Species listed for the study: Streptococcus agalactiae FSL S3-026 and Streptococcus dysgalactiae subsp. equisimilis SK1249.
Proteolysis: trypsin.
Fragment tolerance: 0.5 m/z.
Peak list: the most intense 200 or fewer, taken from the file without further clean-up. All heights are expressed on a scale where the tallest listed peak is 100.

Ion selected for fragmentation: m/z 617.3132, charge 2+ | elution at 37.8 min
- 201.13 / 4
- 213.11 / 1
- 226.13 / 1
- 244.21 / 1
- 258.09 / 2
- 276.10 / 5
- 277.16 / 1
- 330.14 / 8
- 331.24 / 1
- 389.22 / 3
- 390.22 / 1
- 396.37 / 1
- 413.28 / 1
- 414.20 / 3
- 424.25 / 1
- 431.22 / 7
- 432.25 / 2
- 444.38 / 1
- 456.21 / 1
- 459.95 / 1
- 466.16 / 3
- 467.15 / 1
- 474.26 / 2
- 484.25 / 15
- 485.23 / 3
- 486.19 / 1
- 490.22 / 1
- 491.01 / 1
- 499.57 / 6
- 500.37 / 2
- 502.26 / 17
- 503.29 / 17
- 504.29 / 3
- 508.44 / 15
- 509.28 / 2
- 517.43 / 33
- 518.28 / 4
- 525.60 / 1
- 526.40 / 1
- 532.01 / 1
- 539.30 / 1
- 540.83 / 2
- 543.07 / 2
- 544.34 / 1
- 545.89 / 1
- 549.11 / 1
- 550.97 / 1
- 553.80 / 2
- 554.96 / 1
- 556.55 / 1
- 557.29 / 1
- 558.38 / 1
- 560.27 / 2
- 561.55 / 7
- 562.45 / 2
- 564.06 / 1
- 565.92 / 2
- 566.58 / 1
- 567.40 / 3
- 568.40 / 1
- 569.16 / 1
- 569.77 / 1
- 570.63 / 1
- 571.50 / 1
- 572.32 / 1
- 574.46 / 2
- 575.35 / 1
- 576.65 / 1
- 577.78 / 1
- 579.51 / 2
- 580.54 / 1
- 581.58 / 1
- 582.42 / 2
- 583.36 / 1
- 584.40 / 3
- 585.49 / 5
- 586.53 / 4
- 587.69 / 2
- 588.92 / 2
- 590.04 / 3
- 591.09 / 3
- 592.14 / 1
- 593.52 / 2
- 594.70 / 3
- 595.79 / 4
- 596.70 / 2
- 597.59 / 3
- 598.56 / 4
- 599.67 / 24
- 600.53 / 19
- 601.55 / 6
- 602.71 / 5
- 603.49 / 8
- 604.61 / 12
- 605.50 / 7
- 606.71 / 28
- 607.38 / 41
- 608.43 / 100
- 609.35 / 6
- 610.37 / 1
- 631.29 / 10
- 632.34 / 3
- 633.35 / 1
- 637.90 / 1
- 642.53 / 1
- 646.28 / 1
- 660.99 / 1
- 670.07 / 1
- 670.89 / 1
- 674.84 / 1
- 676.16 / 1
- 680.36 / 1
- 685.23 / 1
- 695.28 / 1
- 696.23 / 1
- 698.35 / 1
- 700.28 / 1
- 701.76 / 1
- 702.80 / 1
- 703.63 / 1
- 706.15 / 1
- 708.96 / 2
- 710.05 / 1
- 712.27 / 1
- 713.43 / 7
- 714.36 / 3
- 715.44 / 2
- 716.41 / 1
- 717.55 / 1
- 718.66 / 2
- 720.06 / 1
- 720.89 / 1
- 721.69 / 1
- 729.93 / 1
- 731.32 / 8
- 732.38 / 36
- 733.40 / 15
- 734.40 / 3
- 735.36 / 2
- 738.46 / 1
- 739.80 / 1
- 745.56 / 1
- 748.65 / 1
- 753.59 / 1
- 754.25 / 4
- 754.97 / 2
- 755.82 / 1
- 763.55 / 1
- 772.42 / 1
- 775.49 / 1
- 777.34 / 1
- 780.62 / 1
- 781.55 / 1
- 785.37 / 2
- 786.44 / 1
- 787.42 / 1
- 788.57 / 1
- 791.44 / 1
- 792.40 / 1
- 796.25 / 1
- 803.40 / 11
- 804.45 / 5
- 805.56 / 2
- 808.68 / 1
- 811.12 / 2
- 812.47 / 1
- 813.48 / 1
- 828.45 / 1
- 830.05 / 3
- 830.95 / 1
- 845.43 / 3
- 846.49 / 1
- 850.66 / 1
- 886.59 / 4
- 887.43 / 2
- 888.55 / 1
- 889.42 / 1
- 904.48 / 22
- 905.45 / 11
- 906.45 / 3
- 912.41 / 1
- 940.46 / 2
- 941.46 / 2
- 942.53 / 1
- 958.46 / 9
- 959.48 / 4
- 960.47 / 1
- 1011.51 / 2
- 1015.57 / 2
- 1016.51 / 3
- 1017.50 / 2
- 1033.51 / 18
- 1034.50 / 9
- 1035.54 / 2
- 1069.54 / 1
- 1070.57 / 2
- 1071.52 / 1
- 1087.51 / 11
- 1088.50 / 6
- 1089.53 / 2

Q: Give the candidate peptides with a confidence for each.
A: SIETATQNIEK
How sure: 90%

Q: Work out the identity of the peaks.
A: {"201.13": "b2", "276.10": "y2", "330.14": "b3", "389.22": "y3", "431.22": "b4", "432.25": "b4 M+1", "484.25": "b5-H2O", "502.26": "b5", "503.29": "y4", "504.29": "y4 M+1", "508.44": "y9-H2O++", "517.43": "y9++", "608.43": "precursor-H2O++", "631.29": "y5", "632.34": "y5 M+1", "713.43": "b7-H2O", "731.32": "b7", "732.38": "y6", "733.40": "y6 M+1", "803.40": "y7", "804.45": "y7 M+1", "845.43": "b8", "846.49": "b8 M+1", "904.48": "y8", "905.45": "y8 M+1", "940.46": "b9-H2O", "941.46": "b9-NH3", "942.53": "b9-NH3 M+1", "958.46": "b9", "959.48": "b9 M+1", "1015.57": "y9-H2O", "1016.51": "y9-NH3", "1017.50": "y9-NH3 M+1", "1033.51": "y9", "1034.50": "y9 M+1", "1087.51": "b10", "1088.50": "b10 M+1"}